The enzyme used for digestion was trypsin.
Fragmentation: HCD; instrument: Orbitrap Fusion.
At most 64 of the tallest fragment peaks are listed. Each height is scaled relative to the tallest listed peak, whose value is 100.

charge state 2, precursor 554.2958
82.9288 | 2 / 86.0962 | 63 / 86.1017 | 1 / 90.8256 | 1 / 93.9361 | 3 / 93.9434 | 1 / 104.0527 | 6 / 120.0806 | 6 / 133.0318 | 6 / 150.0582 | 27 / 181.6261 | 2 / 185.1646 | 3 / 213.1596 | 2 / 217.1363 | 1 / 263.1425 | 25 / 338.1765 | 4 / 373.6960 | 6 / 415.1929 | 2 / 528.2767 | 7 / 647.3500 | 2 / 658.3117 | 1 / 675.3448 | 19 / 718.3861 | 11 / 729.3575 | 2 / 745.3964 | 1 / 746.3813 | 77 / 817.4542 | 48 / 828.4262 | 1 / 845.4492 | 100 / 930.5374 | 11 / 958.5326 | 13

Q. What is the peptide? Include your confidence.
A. REEIFAVIM [99%]

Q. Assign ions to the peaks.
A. {"y1": 150.0582, "y2": 263.1425, "b3": 415.1929, "b4": 528.2767, "b5": 675.3448, "b5(2+)": 338.1765, "b6": 746.3813, "b6(2+)": 373.6960, "b7": 845.4492, "b8": 958.5326, "b5-NH3": 658.3117, "b6-NH3": 729.3575, "b7-NH3": 828.4262, "a5": 647.3500, "a6": 718.3861, "a7": 817.4542, "a8": 930.5374, "internal VI-CO": 185.1646, "internal VI": 213.1596, "immonium L/I": 86.0962, "immonium M": 104.0527, "immonium F": 120.0806}

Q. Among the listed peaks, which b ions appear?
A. b3, b4, b5, b6, b7 and b8.